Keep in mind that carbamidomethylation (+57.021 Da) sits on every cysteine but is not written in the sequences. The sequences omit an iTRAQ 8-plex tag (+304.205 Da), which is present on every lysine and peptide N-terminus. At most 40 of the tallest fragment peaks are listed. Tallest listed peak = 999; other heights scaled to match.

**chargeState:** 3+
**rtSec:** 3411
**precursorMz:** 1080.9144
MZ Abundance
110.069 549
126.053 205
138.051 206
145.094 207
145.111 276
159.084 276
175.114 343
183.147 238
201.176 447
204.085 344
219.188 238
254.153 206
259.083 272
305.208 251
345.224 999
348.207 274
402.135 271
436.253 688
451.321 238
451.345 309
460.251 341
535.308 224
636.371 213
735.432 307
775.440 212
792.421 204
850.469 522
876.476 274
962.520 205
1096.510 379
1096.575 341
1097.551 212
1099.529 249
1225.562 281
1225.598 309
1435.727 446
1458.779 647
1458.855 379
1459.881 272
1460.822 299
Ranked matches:
#1 MVTVDMDEPLPLHPVGVLFGTLDN[+0.9840]GLR (good, 90%)
Modified residues: deamidation on N24 | Calculated monoisotopic mass: 3239.6877 Da | Precursor mass error: +10.4 ppm | Explained intensity: 38% | Cleavages seen: 9 of 26 | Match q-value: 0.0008 | Residues the ladder does not order: V2-T3, M6-E8, P9-L10, P11-H13, P14-D23, G25-R27
Peak labels: {"110.069": "H immonium", "345.224": "y3", "436.253": "b1", "460.251": "y4", "636.371": "b3", "735.432": "b4", "850.469": "b5", "1225.562": "b8", "1435.727": "b10", "1458.779": "y14"}

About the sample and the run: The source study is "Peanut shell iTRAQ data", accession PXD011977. Sample source (organism): Arachis hypogaea. Sample conditions: run type: fraction series; material: shell; extract: high-pH reversed-phase peptide fraction; itraq channels: mixed treatment conditions. Proteins were cut into peptides with trypsin. Instrument for these spectra: TripleTOF 5600.